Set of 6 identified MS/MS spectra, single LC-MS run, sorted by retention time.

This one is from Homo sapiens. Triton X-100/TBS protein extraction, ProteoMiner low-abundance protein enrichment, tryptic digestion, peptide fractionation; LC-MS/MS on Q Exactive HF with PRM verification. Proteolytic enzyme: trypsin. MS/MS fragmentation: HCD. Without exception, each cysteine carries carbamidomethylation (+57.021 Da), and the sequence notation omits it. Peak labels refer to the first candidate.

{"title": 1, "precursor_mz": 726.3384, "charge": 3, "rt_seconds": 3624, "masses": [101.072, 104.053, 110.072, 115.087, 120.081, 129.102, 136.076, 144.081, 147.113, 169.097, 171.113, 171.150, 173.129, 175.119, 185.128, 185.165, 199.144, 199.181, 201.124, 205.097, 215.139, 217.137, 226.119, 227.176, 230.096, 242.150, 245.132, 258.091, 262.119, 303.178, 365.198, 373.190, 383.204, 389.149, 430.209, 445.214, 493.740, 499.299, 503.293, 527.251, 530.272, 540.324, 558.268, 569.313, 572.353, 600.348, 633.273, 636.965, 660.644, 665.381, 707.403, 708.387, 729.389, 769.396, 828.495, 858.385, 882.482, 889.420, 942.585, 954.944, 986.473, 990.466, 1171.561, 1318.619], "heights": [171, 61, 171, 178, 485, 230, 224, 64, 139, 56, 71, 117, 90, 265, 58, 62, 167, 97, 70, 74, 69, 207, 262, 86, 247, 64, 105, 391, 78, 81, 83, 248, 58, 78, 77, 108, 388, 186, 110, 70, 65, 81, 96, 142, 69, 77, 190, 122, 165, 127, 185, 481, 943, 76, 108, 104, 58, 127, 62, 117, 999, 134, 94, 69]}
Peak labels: {"101.072": "immonium Q", "104.053": "immonium M", "120.081": "immonium F", "169.097": "int(AP)", "173.129": "int(TV-CO)", "175.119": "y1", "201.124": "int(TV)", "205.097": "int(FG)", "217.137": "a2", "226.119": "int(PQ)", "230.096": "int(PC-CO)", "242.150": "int(IQ)", "245.132": "b2", "258.091": "int(PC)", "262.119": "int(FGG)", "303.178": "y2", "365.198": "y6²⁺", "373.190": "b3", "389.149": "int(QME)", "430.209": "int(PQFG)", "445.214": "y7²⁺", "493.740": "y8²⁺", "503.293": "y4", "558.268": "int(PQFGGA)", "633.273": "b5", "729.389": "y6", "858.385": "b7", "889.420": "y7", "986.473": "y8", "1171.561": "y11", "1318.619": "y12"}
Best candidate: MIQMEPQFGGAPCPETVQR at M+1
Match confidence: 90%
Could also be: n/a
Cleavages seen: 11 of 18 | Protein: Spondin-1 (SPON1, Q9HCB6)

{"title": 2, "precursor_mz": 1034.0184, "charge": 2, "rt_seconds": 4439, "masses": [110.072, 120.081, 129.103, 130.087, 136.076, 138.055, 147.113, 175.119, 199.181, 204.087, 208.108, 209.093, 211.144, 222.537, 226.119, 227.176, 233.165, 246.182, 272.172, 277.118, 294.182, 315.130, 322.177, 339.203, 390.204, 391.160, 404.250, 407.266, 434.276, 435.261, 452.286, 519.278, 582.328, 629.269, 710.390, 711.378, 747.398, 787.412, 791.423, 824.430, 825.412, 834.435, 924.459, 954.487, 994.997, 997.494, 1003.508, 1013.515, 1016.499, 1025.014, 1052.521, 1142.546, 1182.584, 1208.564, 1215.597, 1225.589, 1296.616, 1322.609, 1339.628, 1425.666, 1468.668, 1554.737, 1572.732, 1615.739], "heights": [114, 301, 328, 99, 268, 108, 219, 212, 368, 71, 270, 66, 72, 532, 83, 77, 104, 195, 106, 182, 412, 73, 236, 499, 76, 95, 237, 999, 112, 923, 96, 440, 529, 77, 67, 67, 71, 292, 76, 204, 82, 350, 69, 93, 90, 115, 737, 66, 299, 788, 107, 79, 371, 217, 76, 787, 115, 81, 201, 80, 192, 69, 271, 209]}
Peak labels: {"120.081": "immonium F", "129.103": "y1-H2O", "130.087": "y1-NH3", "136.076": "immonium Y", "147.113": "y1", "199.181": "int(II-CO)", "208.108": "b2-H2O", "209.093": "b2-NH3", "211.144": "int(PI)", "226.119": "b2", "227.176": "int(II)", "246.182": "y2", "277.118": "int(FE)", "322.177": "b3-NH3", "339.203": "b3", "390.204": "int(IFE)", "391.160": "int(FEN)", "404.250": "y4", "434.276": "b4-H2O", "435.261": "b4-NH3", "452.286": "b4", "519.278": "y5", "582.328": "b5-NH3", "710.390": "b6-H2O", "711.378": "b6-NH3", "747.398": "y7", "824.430": "b7-H2O", "825.412": "b7-NH3", "834.435": "y8", "997.494": "y9", "1025.014": "precursor-H2O²⁺", "1052.521": "b9-H2O", "1208.564": "y11-NH3", "1215.597": "b10-H2O", "1225.589": "y11", "1322.609": "y12-NH3", "1339.628": "y12", "1468.668": "y13", "1615.739": "y14"}
Best candidate: QPIIFENPMYSAR(+0.98)DSAVK
Match confidence: 99%
Could also be: n/a
Cleavages seen: 13 of 17 | Protein: Low-density lipoprotein receptor-related protein 2 (LRP2, P98164)

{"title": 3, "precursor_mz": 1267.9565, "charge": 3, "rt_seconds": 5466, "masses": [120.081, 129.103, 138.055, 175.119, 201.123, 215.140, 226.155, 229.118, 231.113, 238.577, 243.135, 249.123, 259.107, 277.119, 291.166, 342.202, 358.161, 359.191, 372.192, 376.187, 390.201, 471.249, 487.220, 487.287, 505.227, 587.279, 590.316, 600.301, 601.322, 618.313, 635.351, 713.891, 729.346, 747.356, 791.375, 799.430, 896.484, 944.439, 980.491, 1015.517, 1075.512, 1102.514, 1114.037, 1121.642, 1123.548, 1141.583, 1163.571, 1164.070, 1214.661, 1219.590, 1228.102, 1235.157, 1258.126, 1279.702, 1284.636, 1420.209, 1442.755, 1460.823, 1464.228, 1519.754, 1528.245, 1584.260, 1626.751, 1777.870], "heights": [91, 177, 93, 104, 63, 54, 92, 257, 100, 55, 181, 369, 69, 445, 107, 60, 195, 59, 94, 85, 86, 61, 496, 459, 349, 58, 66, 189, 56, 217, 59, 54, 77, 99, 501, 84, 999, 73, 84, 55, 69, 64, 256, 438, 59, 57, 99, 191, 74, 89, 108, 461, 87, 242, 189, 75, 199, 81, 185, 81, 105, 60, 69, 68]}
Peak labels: {"120.081": "immonium F", "129.103": "y1-H2O", "201.123": "int(LD-CO)", "215.140": "int(TL)", "226.155": "int(PK)", "229.118": "int(LD)", "243.135": "int(LE)", "249.123": "a2", "259.107": "b2-H2O", "277.119": "b2", "291.166": "y3", "342.202": "int(LDL)", "358.161": "int(DLE)", "359.191": "int(SGTL)", "372.192": "b3-H2O", "376.187": "int(FLD)", "390.201": "b3", "471.249": "int(LDLE)", "487.220": "b4-H2O", "487.287": "y5", "505.227": "b4", "590.316": "a5", "600.301": "b5-H2O", "618.313": "b5", "635.351": "int(PKPPSQ)", "729.346": "b6-H2O", "747.356": "b6", "799.430": "y8", "896.484": "y9", "944.439": "b8-H2O", "1102.514": "b10-H2O", "1114.037": "y21²⁺", "1163.571": "y22²⁺", "1164.070": "y22²⁺+i", "1219.590": "y23-NH3²⁺", "1228.102": "y23²⁺", "1279.702": "y13", "1284.636": "y24²⁺", "1420.209": "y27²⁺", "1442.755": "y14"}
Best candidate: EFLDLEQSGTLLEVGTYEGNYYGTPKPPSQPVSGK at M+1
Match confidence: 90%
Could also be: n/a
Cleavages seen: 16 of 34 | Protein: Membrane-associated guanylate kinase, WW and PDZ domain-containing protein 1 (MAGI1, Q96QZ7)

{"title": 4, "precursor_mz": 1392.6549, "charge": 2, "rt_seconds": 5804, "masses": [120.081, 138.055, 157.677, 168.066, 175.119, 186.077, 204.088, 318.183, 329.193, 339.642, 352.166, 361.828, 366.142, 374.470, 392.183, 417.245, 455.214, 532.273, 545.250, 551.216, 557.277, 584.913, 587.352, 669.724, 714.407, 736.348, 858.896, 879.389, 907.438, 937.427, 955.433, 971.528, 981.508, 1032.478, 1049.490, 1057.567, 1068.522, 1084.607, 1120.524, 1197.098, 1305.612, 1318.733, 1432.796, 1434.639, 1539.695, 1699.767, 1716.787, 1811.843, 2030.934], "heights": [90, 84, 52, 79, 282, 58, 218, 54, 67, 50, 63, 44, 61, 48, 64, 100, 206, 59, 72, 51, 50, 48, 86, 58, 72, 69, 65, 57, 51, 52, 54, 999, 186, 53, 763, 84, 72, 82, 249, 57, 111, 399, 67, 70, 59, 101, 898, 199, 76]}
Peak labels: {"120.081": "immonium F", "175.119": "y1", "318.183": "int(GFL)", "352.166": "int(FGF)", "417.245": "y3", "532.273": "y4", "736.348": "b7-H2O", "858.896": "y16²⁺", "937.427": "b10-H2O", "955.433": "b10", "1032.478": "y9-NH3", "1049.490": "y9", "1068.522": "b11", "1120.524": "y10", "1305.612": "y12", "1434.639": "y13", "1699.767": "y16-NH3", "1716.787": "y16", "1811.843": "y17-H2O", "2030.934": "y20"}
Best candidate: MFGFLGTSGGLPGQEGQAPSGFEDLER
Match confidence: 90%
Could also be: n/a
Cleavages seen: 10 of 26 | Protein: Unconventional myosin-VIIa (MYO7A, Q13402)

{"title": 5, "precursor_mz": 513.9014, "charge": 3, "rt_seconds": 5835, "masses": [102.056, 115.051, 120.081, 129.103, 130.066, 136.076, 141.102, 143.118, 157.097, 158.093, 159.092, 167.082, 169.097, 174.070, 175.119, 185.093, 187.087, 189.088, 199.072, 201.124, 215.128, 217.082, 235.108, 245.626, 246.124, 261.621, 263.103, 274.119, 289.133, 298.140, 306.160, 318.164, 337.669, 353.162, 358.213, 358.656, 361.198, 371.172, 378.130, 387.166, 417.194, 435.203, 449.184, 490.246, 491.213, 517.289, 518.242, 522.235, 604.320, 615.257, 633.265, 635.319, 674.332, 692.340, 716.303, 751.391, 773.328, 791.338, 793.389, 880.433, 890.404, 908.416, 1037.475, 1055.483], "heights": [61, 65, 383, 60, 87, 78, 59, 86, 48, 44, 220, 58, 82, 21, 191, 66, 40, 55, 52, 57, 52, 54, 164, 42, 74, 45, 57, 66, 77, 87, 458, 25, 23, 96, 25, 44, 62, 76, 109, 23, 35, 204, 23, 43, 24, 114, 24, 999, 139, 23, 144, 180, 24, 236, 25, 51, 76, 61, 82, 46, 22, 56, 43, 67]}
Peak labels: {"102.056": "immonium E", "115.051": "b1", "120.081": "immonium F", "157.097": "int(PS-CO)", "158.093": "y1-NH3", "159.092": "immonium W", "167.082": "int(PS-H2O)", "175.119": "y1", "185.093": "int(PS)", "189.088": "int(DT-CO)", "199.072": "int(DT-H2O)", "201.124": "int(LS)", "217.082": "int(DT)", "235.108": "int(FD-CO)", "246.124": "int(SW-CO)", "261.621": "y4²⁺", "263.103": "int(FD)", "274.119": "int(SW)", "289.133": "y2-NH3", "306.160": "y2", "318.164": "y5²⁺", "337.669": "y6-H2O²⁺", "353.162": "int(PSW-H2O)", "371.172": "int(PSW)", "417.194": "y3-H2O", "435.203": "y3", "449.184": "int(WFD)", "518.242": "int(PSWF)", "522.235": "y4", "633.265": "int(PSWFD)", "635.319": "y5", "674.332": "y6-H2O", "692.340": "y6", "793.389": "y7", "890.404": "y8-H2O", "908.416": "y8", "1037.475": "y9-H2O", "1055.483": "y9"}
Best candidate: (+43.01)-APSWFDTGLSEMR
Match confidence: 99%
Could also be: n/a
Cleavages seen: 10 of 12 | Protein: Alpha-crystallin B chain (CRYAB, P02511)

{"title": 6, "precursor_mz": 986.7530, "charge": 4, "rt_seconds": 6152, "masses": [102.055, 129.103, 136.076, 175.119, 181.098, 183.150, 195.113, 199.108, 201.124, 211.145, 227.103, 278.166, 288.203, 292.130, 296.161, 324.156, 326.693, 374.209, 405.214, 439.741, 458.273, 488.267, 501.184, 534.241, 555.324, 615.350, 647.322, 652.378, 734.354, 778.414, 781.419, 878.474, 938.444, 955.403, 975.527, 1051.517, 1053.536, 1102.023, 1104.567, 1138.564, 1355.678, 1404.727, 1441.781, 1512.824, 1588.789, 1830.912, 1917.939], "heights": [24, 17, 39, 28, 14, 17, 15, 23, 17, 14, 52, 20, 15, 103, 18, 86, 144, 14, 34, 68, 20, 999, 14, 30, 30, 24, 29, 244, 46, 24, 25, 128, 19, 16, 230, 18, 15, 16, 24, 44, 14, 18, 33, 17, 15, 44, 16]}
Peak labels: {"102.055": "immonium E", "136.076": "immonium Y", "175.119": "y1", "183.150": "int(LP-CO)", "195.113": "int(PP)", "199.108": "int(EP-CO)", "201.124": "int(LS)", "211.145": "int(LP)", "227.103": "int(EP)", "278.166": "y5²⁺", "292.130": "b2", "324.156": "int(EPP)", "326.693": "y6²⁺", "374.209": "int(PIY)", "405.214": "b3", "439.741": "y8²⁺", "458.273": "y4", "488.267": "y9²⁺", "534.241": "int(PIYC)", "555.324": "y5", "615.350": "b5", "647.322": "int(PIYCL)", "652.378": "y6", "734.354": "int(PIYCLS)", "778.414": "b6", "781.419": "y7", "878.474": "y8", "938.444": "b7", "975.527": "y9", "1104.567": "y10", "1138.564": "b9"}
Best candidate: YQLPIYCLSPPVNLLLEHTEEESLEPPEPPPSVR at M+1
Match confidence: 90%
Could also be: n/a
Cleavages seen: 14 of 33 | Protein: Ubiquitin domain-containing protein 1 (UBTD1, Q9HAC8)